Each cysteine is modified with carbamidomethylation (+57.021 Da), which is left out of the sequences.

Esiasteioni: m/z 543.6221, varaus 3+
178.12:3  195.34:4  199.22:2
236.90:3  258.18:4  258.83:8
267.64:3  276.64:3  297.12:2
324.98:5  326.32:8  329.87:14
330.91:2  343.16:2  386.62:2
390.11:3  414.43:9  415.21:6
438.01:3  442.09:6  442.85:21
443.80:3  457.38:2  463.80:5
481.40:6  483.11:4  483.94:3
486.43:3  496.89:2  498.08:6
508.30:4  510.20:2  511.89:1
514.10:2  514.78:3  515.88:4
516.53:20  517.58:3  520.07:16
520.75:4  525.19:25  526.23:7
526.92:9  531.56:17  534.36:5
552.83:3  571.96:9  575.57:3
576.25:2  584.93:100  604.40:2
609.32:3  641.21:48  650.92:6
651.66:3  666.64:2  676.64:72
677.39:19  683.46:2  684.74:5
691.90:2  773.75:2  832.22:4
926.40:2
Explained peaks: {"326.32": "y(5) 2+", "463.80": "y(7) 2+ +FK", "520.07": "y(8) 2+ +L", "584.93": "y(9) 2+ +E", "641.21": "y(10) 2+ +I", "676.64": "y(11) 2+ +A"}
Sequence: EM[Oxidation]AIELFKPFLM[Oxidation]K
Certainty: 0.98
Calculated monoisotopic mass: 1627.8354 Da | Precursor mass error: +5.6 ppm | Explained intensity: 45% | Protein: DNA-directed RNA polymerase subunit beta' (rpoC, A0A2T5IJC0) | Residues: 360-372 | Protein's organism: Trichococcus patagoniensis | Measured neutral mass: 1627.844 Da | Residues whose order the peaks leave open: E1-M2, F7-K8, P9-K13

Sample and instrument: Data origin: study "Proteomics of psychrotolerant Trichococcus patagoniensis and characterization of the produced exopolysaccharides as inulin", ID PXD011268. Source organism: Trichococcus patagoniensis. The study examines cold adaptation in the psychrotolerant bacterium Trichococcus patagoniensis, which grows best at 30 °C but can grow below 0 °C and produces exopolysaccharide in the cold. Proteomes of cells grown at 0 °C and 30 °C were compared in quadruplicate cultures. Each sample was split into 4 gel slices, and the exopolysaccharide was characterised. Conditions of this sample: strain: DSM 18806T; material: cells; treatment: growth at 0 °C; extract: French press lysate, in-gel tryptic digest; fraction: gel slice a. The sample was digested using trypsin. Precursors were fragmented using CID; instrument: LTQ Orbitrap. MS2 resolution: low (0.5 m/z tolerance).